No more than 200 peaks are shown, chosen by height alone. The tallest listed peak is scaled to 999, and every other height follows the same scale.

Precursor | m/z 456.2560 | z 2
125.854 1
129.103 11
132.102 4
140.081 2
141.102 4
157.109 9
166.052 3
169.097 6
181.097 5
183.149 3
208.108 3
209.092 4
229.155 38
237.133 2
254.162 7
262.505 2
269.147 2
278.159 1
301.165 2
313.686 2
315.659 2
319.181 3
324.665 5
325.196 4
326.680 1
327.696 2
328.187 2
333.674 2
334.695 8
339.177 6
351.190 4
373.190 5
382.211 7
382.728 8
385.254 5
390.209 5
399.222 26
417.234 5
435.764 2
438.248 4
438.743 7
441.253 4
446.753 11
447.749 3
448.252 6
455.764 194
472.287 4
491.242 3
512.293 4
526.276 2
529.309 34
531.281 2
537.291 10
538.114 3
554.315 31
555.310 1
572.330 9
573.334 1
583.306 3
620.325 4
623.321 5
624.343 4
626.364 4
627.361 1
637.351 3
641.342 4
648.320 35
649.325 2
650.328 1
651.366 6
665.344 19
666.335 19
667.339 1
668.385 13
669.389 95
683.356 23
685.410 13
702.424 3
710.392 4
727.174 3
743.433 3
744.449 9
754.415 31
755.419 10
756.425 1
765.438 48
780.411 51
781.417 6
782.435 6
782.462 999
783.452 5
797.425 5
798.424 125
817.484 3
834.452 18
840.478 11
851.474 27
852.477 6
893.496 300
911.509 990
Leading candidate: EPRGSRPL (99%)
Elemental formula: C38H66N14O12
Monoisotopic mass: 910.4985 Da
Backbone bonds with an ion: 7 of 7
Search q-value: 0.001
Fragment annotation: {"132.102": "y1", "209.092": "b2-H2O", "229.155": "y2", "254.162": "int. PR", "334.695": "y6-NH3(2+)", "382.728": "y7-H2O(2+)", "385.254": "y3", "472.287": "y4", "529.309": "y5", "554.315": "int. PRGSR", "651.366": "int. PRGSRP", "665.344": "b6-H2O", "666.335": "b6-NH3", "667.339": "b6-NH3 isotope", "668.385": "y6-NH3", "683.356": "b6", "685.410": "y6", "765.438": "y7-NH3", "780.411": "b7", "781.417": "b7 isotope", "782.462": "y7", "911.509": "parent"}

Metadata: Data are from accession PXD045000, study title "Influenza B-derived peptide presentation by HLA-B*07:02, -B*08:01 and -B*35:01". organism=Homo sapiens. Sample conditions: strain: C1R.B*07:02; material: B-lymphoblastoid cells; genotype: transfected with HLA-B*07:02; treatment: uninfected; extract: HLA class I peptides immunopurified with W6/32 antibody; fraction: pool 6. Protease digestion: not performed. The experiment used Q Exactive as its mass spectrometer.